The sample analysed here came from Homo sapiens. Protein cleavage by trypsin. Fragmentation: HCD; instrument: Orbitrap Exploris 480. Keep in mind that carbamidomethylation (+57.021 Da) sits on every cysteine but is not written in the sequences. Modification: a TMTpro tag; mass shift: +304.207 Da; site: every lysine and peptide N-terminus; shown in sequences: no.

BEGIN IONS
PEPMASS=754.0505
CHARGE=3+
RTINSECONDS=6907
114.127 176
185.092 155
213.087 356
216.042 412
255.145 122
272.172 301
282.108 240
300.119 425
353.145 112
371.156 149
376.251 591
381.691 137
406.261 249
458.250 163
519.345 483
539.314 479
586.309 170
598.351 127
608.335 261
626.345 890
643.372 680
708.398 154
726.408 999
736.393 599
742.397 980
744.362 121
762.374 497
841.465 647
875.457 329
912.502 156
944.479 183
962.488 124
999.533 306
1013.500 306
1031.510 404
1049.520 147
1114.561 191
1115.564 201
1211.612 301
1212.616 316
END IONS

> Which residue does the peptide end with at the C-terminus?
Arginine (R).

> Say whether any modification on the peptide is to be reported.
Yes, report phosphorylation on Y3.

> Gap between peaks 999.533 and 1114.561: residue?
The match is aspartate (D): gap 115.028, residue mass 115.027.

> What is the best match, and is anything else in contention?
TIY(ph)LSSPDSAVGVQWPR (very high, 99%)

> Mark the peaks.
mz,ion
185.092,int SP
213.087,int PD
216.042,immonium Y(ph)
255.145,y2-NH3
272.172,y2
282.108,int SPD-H2O
300.119,int SPD
371.156,int PDSA
406.261,b1
458.250,y3
519.345,b2
586.309,y4
742.397,y6
744.362,b3-H2O
762.374,b3
841.465,y7
875.457,b4
912.502,y8
944.479,b5-H2O
962.488,b5
999.533,y9
1031.510,b6-H2O
1049.520,b6
1114.561,y10
1115.564,y10 M+1
1211.612,y11
1212.616,y11 M+1

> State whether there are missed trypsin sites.
Zero.

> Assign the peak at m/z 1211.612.
For m/z 1211.612, the assignment is y11: the last 11 residues (PDSAVGVQWPR), charge 1+.